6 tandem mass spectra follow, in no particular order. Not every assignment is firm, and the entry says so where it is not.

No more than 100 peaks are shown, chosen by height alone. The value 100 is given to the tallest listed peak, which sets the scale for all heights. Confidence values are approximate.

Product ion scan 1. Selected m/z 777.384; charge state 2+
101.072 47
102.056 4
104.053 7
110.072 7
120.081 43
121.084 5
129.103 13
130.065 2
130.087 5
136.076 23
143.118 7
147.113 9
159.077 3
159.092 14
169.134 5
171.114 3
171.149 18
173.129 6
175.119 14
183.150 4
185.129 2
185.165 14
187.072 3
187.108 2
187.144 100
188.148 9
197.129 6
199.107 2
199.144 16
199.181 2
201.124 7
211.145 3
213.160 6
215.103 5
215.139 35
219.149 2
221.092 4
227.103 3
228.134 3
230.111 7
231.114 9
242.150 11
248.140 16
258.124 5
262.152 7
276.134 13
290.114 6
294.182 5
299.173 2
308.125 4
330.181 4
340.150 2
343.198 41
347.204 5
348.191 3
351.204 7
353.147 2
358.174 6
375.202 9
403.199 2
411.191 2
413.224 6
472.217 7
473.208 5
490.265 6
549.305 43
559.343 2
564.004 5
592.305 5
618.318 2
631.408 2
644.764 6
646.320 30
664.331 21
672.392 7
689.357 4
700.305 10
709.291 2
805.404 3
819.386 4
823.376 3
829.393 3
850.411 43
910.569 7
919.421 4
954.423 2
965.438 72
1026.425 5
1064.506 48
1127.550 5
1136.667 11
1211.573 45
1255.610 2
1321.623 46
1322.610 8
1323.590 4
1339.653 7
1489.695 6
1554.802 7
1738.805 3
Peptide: TIQFVDWS[+27.9949]PTGFK (confidence 0.90)
Calculated monoisotopic mass: 1552.7562 Da
Annotated peaks:
  147.113 y1 +K
  294.182 y2 +F
  351.204 y3 +G
  549.305 y5 +PT
  664.331 y6 +S[+27.9949]
  850.411 y7 +W
  965.438 y8 +D
  1064.506 y9 +V
  1211.573 y10 +F
  215.139 b2 +TI
  343.198 b3 +Q
  490.265 b4 +F
  129.103 y1-18
  130.087 y1-17
  646.320 y6-18
  1321.623 y11-18
  1322.610 y11-17
  197.129 b2-18
  187.144 a2
  159.077 int. TG
  171.114 int. PT-28
  187.108 int. VD-28
  199.107 int. PT
  215.103 int. VD
  242.150 int. IQ
  248.140 int. QF-28
  276.134 int. QF
  375.202 int. QFV
  403.199 int. PTGF
  101.072 Imm-Q
  120.081 Imm-F
  159.092 Imm-W
  121.084 Imm-F+i
  188.148 a2+i

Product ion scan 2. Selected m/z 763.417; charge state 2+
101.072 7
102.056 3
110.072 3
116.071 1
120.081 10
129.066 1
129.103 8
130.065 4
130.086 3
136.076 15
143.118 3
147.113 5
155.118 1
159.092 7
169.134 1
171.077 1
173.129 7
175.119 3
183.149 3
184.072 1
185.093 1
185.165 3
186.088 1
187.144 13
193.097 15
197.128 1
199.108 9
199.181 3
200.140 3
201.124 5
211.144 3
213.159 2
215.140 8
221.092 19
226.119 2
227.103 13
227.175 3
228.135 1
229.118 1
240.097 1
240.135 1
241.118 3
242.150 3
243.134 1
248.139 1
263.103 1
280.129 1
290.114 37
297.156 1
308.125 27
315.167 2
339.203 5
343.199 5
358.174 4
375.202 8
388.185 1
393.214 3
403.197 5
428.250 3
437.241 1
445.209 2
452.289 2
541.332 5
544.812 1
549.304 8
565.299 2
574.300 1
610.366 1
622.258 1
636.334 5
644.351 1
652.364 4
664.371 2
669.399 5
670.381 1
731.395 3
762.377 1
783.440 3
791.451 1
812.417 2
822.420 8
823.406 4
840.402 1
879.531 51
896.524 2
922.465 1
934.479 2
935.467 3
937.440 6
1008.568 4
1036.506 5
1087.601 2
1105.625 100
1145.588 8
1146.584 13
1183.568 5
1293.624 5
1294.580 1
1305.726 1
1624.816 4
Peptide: GYSLPEPIQLLN[-17.0265]AK (confidence 0.70); else another sequence or form (confidence 0.30)
Annotated peaks:
  147.113 y1 +K
  315.167 y3 +N[-17.0265]A
  428.250 y4 +L
  541.332 y5 +L
  669.399 y6 +Q
  879.531 y8 +PI
  1008.568 y9 +E
  1105.625 y10 +P
  221.092 b2 +GY
  308.125 b3 +S
  129.103 y1-18
  130.086 y1-17
  200.140 y2-18
  201.124 y2-17
  297.156 y3-18
  652.364 y6-17
  290.114 b3-18
  403.197 b4-18
  193.097 a2
  280.129 a3
  183.149 int. LP-28
  199.108 int. PE-28
  199.181 int. LL-28
  211.144 int. LP
  227.103 int. PE
  227.175 int. LL
  242.150 int. IQ
  339.203 int. PIQ
  437.241 int. LPEP
  452.289 int. PIQL
  565.299 int. PEPIQ
  101.072 Imm-Q
  102.056 Imm-E
  136.076 Imm-Y

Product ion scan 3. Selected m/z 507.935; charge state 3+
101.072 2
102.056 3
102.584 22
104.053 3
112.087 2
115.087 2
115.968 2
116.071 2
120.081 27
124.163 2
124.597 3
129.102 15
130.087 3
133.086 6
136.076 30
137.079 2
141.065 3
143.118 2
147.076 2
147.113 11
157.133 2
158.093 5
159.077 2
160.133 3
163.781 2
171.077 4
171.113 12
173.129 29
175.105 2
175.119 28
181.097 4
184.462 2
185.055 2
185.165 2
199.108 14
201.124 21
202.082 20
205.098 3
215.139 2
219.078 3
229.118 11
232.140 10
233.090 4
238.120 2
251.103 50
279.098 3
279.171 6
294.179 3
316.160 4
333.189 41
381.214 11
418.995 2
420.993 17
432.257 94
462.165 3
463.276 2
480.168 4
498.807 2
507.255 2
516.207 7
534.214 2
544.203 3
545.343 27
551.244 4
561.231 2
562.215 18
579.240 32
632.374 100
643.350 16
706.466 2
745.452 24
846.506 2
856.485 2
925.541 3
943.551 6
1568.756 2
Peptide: N[+0.9840]YSNVPTISIVTGR (confidence 0.95)
Calculated monoisotopic mass: 1520.7835 Da
Annotated peaks:
  175.119 y1 +R
  232.140 y2 +G
  333.189 y3 +T
  432.257 y4 +V
  545.343 y5 +I
  632.374 y6 +S
  745.452 y7 +I
  846.506 y8 +T
  943.551 y9 +P
  279.098 b2 +N[+0.9840]Y
  480.168 b4 +SN
  579.240 b5 +V
  158.093 y1-17
  316.160 y3-17
  925.541 y9-18
  463.276 y9-18^2
  462.165 b4-18
  561.231 b5-18
  562.215 b5-17
  251.103 a2
  551.244 a5
  141.065 int. TG-18
  159.077 int. TG
  171.113 int. PT-28
  173.129 int. IS-28
  181.097 int. PT-18
  199.108 int. PT
  201.124 int. IS
  202.082 int. SN
  215.139 int. TI
  112.087 Imm-R-17
  136.076 Imm-Y
  137.079 Imm-Y+i

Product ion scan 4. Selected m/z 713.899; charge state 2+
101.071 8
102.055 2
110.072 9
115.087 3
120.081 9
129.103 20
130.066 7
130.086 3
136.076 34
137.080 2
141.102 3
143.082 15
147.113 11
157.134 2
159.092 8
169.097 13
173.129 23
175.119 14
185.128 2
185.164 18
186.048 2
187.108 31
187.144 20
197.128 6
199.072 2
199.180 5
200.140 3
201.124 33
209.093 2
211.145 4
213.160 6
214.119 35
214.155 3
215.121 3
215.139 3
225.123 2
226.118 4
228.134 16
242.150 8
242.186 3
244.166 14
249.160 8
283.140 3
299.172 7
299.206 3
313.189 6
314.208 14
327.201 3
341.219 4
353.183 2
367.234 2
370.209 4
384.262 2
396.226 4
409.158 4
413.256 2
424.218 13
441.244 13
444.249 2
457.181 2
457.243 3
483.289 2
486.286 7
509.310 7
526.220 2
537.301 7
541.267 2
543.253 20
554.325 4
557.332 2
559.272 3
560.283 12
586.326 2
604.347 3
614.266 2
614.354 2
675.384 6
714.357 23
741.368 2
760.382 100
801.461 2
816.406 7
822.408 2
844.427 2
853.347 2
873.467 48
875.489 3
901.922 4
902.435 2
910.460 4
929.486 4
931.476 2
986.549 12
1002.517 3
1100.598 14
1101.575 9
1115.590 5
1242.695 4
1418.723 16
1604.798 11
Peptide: AAALNIIPSTT[+27.9949]GAAK (confidence 0.50); else AAALNIIPST[+27.9949]TGAAK (confidence 0.15); else AAALNIIPS[+27.9949]TTGAAK (confidence 0.15); else another sequence or form (confidence 0.20)
The peaks do not settle the modification site.
Annotated peaks (top candidate):
  147.113 y1 +K
  760.382 y8
  873.467 y9 +I
  986.549 y10 +I
  1100.598 y11 +N
  143.082 b2 +AA
  214.119 b3 +A
  327.201 b4 +L
  441.244 b5 +N
  554.325 b6 +I
  129.103 y1-18
  130.086 y1-17
  200.140 y2-18
  201.124 y2-17
  457.243 y5-18
  559.272 y6-17
  424.218 b5-17
  537.301 b6-17
  115.087 a2
  299.206 a4
  299.172 int. ALN
  341.219 int. LNI
  370.209 int. AALN
  215.121 b3+i

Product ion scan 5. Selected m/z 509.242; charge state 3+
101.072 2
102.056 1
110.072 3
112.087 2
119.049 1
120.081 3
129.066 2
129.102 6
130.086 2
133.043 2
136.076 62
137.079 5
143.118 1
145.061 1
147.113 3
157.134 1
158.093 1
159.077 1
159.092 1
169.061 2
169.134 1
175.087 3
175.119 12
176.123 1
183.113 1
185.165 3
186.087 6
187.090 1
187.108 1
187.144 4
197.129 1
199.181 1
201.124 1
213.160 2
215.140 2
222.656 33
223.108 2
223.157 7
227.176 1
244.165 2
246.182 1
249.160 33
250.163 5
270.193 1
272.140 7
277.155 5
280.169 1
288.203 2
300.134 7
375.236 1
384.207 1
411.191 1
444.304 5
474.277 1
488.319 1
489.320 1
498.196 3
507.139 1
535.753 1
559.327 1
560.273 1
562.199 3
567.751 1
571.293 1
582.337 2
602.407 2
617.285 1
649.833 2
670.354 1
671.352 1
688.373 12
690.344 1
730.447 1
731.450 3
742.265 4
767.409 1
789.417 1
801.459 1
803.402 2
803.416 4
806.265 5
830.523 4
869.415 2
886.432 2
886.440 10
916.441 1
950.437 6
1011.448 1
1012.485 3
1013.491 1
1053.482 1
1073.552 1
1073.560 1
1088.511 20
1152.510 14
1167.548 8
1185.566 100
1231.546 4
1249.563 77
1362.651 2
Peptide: YLPW[+15.9949]M[+15.9949]DEDIRR (confidence 0.75); else another sequence or form (confidence 0.25)
Annotated peaks:
  175.119 y1 +R
  444.304 y3 +IR
  222.656 y3^2
  559.327 y4 +D
  280.169 y4^2
  688.373 y5 +E
  803.402 y6 +D
  950.437 y7 +M[+15.9949]
  1152.510 y8 +W[+15.9949]
  1249.563 y9 +P
  1362.651 y10 +L
  277.155 b2 +YL
  158.093 y1-17
  671.352 y5-17
  886.440 y7-64
  1088.511 y8-64
  567.751 y8-18^2
  1185.566 y9-64
  1231.546 y9-18
  249.160 a2
  270.193 int. IR
  272.140 int. PW[+15.9949]-28
  300.134 int. PW[+15.9949]
  507.139 int. M[+15.9949]DED
  562.199 int. PW[+15.9949]M[+15.9949]D
  806.265 int. PW[+15.9949]M[+15.9949]DED
  102.056 Imm-E
  112.087 Imm-R-17
  136.076 Imm-Y
  159.092 Imm-W
  137.079 Imm-Y+i
  176.123 y1+i
  223.157 y3^2+i
  250.163 a2+i

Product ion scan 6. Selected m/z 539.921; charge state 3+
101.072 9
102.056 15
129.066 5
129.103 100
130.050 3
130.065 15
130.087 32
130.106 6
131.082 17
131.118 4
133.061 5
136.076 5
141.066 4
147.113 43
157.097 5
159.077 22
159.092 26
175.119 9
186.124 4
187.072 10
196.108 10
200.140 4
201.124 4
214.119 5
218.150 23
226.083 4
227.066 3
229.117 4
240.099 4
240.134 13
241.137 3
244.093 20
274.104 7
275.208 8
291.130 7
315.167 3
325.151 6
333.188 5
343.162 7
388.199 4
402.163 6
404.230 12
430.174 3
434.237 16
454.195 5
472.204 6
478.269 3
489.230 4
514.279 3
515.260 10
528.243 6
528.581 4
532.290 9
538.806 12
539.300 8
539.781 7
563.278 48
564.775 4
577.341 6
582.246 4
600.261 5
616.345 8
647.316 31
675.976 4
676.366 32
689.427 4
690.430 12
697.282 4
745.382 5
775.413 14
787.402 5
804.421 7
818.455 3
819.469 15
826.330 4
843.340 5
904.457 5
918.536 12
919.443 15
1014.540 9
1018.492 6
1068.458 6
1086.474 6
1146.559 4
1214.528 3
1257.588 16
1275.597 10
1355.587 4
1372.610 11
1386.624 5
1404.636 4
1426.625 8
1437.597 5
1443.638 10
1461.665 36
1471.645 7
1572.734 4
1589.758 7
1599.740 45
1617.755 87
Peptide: [+27.9949]-KGEEQNEKDQWAK (confidence 0.90)
Calculated monoisotopic mass: 1616.7431 Da
Annotated peaks:
  147.113 y1 +K
  218.150 y2 +A
  404.230 y3 +W
  532.290 y4 +Q
  647.316 y5 +D
  775.413 y6 +K
  904.457 y7 +E
  1018.492 y8 +N
  1146.559 y9 +Q
  1275.597 y10 +E
  1404.636 y11 +E
  1461.665 y12 +G
  157.097 b1 +[+27.9949]-K
  214.119 b2 +G
  343.162 b3 +E
  472.204 b4 +E
  600.261 b5 +Q
  1086.474 b9
  1214.528 b10 +Q
  1471.645 b12 +WA
  130.087 y1-17
  200.140 y2-18
  201.124 y2-17
  514.279 y4-18
  515.260 y4-17
  564.775 y9-18^2
  1257.588 y10-18
  1386.624 y11-18
  196.108 b2-18
  325.151 b3-18
  454.195 b4-18
  697.282 b6-17
  826.330 b7-17
  1068.458 b9-18
  129.103 a1
  186.124 a2
  315.167 a3
  1617.755 prec
  159.077 int. GE-28
  187.072 int. GE
  226.083 int. NE-18
  244.093 int. NE
  430.174 int. DQW
  101.072 Imm-Q
  102.056 Imm-E
  159.092 Imm-W

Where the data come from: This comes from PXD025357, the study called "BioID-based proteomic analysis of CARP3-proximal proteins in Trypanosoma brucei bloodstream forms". Source species: Trypanosoma brucei. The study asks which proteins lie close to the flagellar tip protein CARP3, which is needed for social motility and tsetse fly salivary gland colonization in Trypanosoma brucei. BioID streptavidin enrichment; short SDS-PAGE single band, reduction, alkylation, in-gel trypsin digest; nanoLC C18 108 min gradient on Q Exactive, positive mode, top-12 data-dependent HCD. Protease used: trypsin. Which instrument? Q Exactive. Charge deconvolution was applied to those fragments whose charge was readable.